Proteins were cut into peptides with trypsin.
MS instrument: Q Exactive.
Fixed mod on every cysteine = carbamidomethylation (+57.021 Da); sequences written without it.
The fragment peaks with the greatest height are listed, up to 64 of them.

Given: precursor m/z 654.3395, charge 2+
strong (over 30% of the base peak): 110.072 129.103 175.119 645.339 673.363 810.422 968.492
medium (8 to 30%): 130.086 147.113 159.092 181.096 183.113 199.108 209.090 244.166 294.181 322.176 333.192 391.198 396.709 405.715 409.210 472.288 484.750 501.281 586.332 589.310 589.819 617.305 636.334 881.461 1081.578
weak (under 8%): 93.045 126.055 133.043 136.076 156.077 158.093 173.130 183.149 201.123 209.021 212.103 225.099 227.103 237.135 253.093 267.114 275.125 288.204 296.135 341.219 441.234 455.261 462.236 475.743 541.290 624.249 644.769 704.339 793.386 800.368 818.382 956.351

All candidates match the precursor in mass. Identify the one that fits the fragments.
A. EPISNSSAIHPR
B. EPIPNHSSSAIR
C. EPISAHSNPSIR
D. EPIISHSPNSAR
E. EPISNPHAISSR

C = EPISAHSNPSIR.

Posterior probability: 99%
Assigned peaks:
mz,ion
110.072,H immonium
673.363,y6
645.339,precursor-H2O++
810.422,y7
968.492,y9
175.119,y1
472.288,y4
881.461,y8
405.715,y7++
484.750,y9++
586.332,y5
209.090,b2-H2O
589.819,y11++
199.108,a2
1081.578,y10
183.113,int(IS-H2O)
409.210,b4-H2O
617.305,b6-H2O
396.709,y7-H2O++
322.176,b3-H2O
818.382,b8-H2O
227.103,b2
201.123,int(IS)
173.130,int(IS-CO)
225.099,int(HS)
704.339,b7-H2O
541.290,y10++
296.135,int(SAH)
475.743,y9-H2O++
288.204,y2
455.261,y4-NH3
158.093,y1-NH3
212.103,int(NP)
441.234,y8++